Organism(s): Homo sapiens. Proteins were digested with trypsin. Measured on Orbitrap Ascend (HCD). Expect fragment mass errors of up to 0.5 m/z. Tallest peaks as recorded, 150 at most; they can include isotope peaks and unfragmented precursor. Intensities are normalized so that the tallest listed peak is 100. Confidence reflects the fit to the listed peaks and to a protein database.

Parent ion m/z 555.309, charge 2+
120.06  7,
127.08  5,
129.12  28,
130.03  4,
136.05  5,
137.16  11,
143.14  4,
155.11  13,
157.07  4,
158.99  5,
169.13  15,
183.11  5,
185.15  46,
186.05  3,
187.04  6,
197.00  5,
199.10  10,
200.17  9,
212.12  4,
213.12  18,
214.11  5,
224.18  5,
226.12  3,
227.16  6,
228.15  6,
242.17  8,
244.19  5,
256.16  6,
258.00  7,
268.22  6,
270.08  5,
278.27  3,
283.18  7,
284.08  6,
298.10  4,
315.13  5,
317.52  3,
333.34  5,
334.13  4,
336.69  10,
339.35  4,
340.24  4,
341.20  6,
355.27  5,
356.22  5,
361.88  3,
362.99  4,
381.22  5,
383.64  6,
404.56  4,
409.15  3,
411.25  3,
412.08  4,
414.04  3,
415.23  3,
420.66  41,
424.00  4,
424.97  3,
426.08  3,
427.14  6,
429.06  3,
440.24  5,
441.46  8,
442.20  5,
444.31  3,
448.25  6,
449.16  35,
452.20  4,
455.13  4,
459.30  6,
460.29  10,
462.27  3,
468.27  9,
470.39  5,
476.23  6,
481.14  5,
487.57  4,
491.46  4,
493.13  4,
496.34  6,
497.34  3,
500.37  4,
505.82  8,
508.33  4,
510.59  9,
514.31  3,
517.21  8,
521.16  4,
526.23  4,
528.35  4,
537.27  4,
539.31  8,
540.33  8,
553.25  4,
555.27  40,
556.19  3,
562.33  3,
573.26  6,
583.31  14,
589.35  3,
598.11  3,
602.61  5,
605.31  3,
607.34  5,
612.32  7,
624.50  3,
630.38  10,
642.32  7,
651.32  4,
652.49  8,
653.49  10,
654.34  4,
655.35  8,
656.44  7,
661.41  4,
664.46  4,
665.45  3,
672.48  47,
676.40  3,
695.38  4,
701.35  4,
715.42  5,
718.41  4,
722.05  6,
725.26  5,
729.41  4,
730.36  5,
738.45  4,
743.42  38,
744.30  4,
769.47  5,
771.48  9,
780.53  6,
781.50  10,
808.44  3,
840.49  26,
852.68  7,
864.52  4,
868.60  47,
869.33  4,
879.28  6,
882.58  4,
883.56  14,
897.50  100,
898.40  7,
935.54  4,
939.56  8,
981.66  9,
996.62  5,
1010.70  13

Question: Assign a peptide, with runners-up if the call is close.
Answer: VLGPC[Carbamidomethyl]SDILK[Label:13C(6)15N(2)], 0.99

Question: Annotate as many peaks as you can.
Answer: 155.11 -> y1; 268.22 -> y2; 496.34 -> y4; 583.31 -> y5; 743.42 -> y6; 840.49 -> y7; 420.66 -> y7^2+; 897.50 -> y8; 449.16 -> y8^2+; 1010.70 -> y9; 505.82 -> y9^2+; 213.12 -> b2; 729.41 -> b7; 137.16 -> y1-18; 185.15 -> a2; 242.17 -> a3; 744.30 -> y6 isotope; 898.40 -> y8 isotope

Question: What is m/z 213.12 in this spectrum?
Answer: Identity of m/z 213.12: b2 - the first 2 residues (VL), charge 1+.

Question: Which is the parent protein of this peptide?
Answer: cAMP-dependent protein kinase type I-alpha regulatory subunit (PRKAR1A, P10644), residues 358 to 367.

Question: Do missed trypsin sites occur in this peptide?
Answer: No missed cleavages.